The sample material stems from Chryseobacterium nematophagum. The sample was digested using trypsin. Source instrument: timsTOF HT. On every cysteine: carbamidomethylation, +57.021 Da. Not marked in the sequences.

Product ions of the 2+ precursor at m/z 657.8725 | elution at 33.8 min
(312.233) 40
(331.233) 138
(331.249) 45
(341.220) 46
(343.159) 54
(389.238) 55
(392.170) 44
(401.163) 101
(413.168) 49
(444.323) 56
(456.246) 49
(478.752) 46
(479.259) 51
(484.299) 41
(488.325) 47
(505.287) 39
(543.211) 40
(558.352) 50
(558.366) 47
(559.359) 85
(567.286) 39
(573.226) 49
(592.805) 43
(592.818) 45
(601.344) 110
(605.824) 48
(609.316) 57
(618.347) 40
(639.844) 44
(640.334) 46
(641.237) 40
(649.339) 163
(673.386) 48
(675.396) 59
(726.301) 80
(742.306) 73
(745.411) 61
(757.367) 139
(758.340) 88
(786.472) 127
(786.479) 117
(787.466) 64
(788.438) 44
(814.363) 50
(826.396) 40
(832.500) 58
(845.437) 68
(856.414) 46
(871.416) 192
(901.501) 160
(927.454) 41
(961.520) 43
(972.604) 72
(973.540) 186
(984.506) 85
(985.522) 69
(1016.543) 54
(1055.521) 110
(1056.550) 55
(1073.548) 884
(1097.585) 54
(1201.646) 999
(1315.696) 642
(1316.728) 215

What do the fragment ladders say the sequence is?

In neutral form, the 2+ precursor at m/z 657.8725 has a mass of 1313.730 Da.

From a start of water plus a proton (19.018), the y ions read from the C-terminal end:
y(n) 331.233: +312.215 = tentatively R + R
y(n) 444.323: +113.090 = L/I
y(n) 558.366: +114.043 = N
y(n) 673.386: +115.020 = D
y(n) 786.472: +113.086 = L/I
y(n) 901.501: +115.029 = tentatively D
y(n) 1016.543: +115.042 = D
y(n) 1073.548: +57.005 = G
y(n) 1201.646: +128.098 = K
Difference between MH+ and the last y ion: 113.09 = L/I

The b-ion series, read from the N-terminus, with a start of 1.007 (one proton):
b(n) 757.367: +756.360 = a stretch of undetermined residues
b(n) 871.416: +114.049 = N
b(n) 984.506: +113.090 = L/I
b(n) 1097.585: +113.079 = L/I
Last b -> MH+ - H2O (whole peptide): 199.14 = a gap consistent with A + K

Reading, N- to C-terminus: LKGD{115.029}LDNLL{199.14} (unresolved stretches are given as masses). L stands for leucine or isoleucine, which have the same mass.

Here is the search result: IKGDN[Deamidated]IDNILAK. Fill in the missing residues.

The gap of 115.029 is N[Deamidated], calculated 115.027.
The gap of 199.14 is AK, calculated 199.132.
Peptide mass: 1313.719 Da (calculated).

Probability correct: 0.99
Peak identities:
mz,ion
331.23,y3
444.32,y4
558.37,y5
673.39,y6
786.47,y7
901.50,y8
1016.54,y9
1073.55,y10
1201.65,y11
757.37,b7
871.42,b8
984.51,b9
1097.59,b10
1055.52,y10-H2O
592.82,y11-NH3^2
341.22,internal NIL
343.16,internal IDN
456.25,internal IDNI